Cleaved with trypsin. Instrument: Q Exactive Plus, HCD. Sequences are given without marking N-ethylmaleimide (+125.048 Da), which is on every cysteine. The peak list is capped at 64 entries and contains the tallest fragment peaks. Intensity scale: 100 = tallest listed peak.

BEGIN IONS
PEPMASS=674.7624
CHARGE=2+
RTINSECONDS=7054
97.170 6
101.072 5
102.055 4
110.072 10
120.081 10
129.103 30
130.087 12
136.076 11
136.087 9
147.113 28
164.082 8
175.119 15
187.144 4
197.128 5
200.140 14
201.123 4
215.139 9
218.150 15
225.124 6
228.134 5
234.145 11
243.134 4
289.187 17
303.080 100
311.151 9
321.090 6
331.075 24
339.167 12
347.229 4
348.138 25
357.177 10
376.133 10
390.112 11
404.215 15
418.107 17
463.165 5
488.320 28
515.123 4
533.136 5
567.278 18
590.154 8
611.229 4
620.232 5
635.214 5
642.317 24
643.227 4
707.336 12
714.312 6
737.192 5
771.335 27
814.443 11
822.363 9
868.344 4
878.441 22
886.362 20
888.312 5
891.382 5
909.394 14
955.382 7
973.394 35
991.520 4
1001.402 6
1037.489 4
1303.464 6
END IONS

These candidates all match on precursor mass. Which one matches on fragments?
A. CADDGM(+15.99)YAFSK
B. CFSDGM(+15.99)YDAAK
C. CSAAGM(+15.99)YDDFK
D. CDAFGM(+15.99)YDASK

B, i.e. CFSDGM(+15.99)YDAAK.

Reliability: firm, 99%
Assigned peaks: 973.394 is y9, 129.103 is y1-H2O, 147.113 is y1, 771.335 is y7, 348.138 is a2, 886.362 is y8, 567.278 is y5, 289.187 is y3, 404.215 is y4, 218.150 is y2, 909.394 is y9-CH4SO, 200.140 is y2-H2O, 707.336 is y7-CH4SO, 130.087 is y1-NH3, 136.076 is imm. Y, 120.081 is imm. F, 376.133 is b2, 822.363 is y8-CH4SO, 955.382 is y9-H2O, 714.312 is y6, 635.214 is b5, 463.165 is b3, 201.123 is y2-NH3, 868.344 is y8-H2O